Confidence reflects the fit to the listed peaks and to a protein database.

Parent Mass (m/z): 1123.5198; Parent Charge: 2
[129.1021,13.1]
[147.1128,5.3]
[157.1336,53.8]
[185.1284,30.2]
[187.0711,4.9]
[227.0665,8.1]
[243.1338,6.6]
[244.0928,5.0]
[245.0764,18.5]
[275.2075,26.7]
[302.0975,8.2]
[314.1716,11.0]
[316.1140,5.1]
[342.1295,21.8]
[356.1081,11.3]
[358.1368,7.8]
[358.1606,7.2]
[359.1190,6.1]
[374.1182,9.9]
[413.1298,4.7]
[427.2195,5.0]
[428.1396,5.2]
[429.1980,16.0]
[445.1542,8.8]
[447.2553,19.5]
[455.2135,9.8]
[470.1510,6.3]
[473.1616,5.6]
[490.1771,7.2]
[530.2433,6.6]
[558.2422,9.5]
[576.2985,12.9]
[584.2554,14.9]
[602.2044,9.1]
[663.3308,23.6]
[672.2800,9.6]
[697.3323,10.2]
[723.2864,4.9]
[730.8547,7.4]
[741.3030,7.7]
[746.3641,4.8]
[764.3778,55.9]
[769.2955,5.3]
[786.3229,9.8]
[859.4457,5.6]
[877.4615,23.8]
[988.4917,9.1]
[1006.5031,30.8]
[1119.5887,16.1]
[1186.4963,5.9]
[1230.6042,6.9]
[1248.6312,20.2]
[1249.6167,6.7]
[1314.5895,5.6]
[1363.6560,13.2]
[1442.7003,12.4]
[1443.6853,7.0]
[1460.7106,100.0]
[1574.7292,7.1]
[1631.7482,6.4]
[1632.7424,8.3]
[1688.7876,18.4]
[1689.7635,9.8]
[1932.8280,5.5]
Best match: AIEDEGGNPDEIEITSEGN(+0.98)KK
Reliability: 99%
Calculated monoisotopic mass: 2245.0234 Da
Precursor error: +0.7 ppm
Intensity explained: 83%
Bonds covered: 17 of 20
From protein: Scaffold attachment factor B1 (SAFB, Q15424)
Location: 64-84
Precursor neutral mass: 2245.025 Da
Assigned peaks: 1460.7106: y13+; 764.3778: y7+; 157.1336: a2+; 1006.5031: y9+; 185.1284: b2+; 275.2075: y2+; 877.4615: y8+; 663.3308: y6+; 342.1295: internal PDE; 1248.6312: y11+; 447.2553: y4+; 245.0764: internal ED; 1688.7876: y16+; 1119.5887: y10+; 429.1980: b4+; 584.2554: internal PDEIE; 1363.6560: y12+; 129.1021: y1-H2O+; 576.2985: y5+; 1442.7003: y13-H2O+; 356.1081: internal EDE-H2O; 314.1716: b3+; 374.1182: internal EDE; 455.2135: internal PDEI; 786.3229: b8+; 672.2800: b7+; 558.2422: b5+; 988.4917: y9-H2O+; 302.0975: internal DEG; 227.0665: internal ED-H2O; 358.1368: internal EGGN; 730.8547: y13++; 358.1606: internal IED; 1443.6853: y13-NH3+; 243.1338: internal IE; 530.2433: a5+; 359.1190: internal DEGG; 859.4457: y8-H2O+; 769.2955: b8-NH3+; 147.1128: y1+; 244.0928: internal EGG; 187.0711: internal EG; 746.3641: y7-H2O+

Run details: The sample derives from Homo sapiens. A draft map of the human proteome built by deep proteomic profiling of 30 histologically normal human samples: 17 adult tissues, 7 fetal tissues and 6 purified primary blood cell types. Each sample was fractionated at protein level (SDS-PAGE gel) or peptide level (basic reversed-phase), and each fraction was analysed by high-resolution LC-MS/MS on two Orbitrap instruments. The digestion used trypsin. Acquired with HCD fragmentation.